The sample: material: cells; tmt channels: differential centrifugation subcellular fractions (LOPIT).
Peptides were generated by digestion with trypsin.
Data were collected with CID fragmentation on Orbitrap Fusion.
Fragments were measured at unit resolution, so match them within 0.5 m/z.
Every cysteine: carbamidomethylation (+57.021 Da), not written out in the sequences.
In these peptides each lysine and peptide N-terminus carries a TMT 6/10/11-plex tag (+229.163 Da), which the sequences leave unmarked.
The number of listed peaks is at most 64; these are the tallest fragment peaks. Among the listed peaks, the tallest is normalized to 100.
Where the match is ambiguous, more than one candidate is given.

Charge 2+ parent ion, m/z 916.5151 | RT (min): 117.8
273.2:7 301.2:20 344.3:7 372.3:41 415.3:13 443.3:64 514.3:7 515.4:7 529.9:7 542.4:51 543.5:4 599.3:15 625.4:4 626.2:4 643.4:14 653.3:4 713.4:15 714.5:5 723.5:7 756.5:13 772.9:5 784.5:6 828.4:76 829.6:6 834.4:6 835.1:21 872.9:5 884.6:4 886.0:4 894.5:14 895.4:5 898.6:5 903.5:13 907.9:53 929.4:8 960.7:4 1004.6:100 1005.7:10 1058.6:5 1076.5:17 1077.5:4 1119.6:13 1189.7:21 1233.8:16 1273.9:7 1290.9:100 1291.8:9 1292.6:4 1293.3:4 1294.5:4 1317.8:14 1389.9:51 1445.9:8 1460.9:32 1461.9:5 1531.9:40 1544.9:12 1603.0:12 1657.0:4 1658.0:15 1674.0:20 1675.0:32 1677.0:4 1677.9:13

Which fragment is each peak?
515.4 -> y4; 643.4 -> y5 +Q; 756.5 -> y6 +L; 903.5 -> y7 +F; 1004.6 -> y8 +T; 1119.6 -> y9 +D; 1233.8 -> y10 +N; 1290.9 -> y11 +G; 1389.9 -> y12 +V; 1460.9 -> y13 +A; 1531.9 -> y14 +A; 301.2 -> b1 +A; 372.3 -> b2 +A; 443.3 -> b3 +A; 542.4 -> b4 +V; 599.3 -> b5 +G; 713.4 -> b6 +N; 828.4 -> b7 +D; 929.4 -> b8 +T; 1076.5 -> b9 +F; 1189.7 -> b10 +L; 1317.8 -> b11 +Q; 1445.9 -> b12 +Q; 1544.9 -> b13 +V; 1658.0 -> b14 +I; 625.4 -> y5-H2O; 1058.6 -> b9-H2O; 273.2 -> a1; 344.3 -> a2; 415.3 -> a3; 514.3 -> a4; 907.9 -> p-H2O++; 543.5 -> b4 isotope; 714.5 -> b6 isotope; 829.6 -> b7 isotope; 1005.7 -> y8 isotope; 1077.5 -> b9 isotope; 1291.8 -> y11 isotope; 1461.9 -> y13 isotope

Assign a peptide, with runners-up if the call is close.
AAAVGNDTFLQQVIR [very high]

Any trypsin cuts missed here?
No missed sites.

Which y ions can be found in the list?
y4, y5, y6, y7, y8, y9, y10, y11, y12, y13 and y14.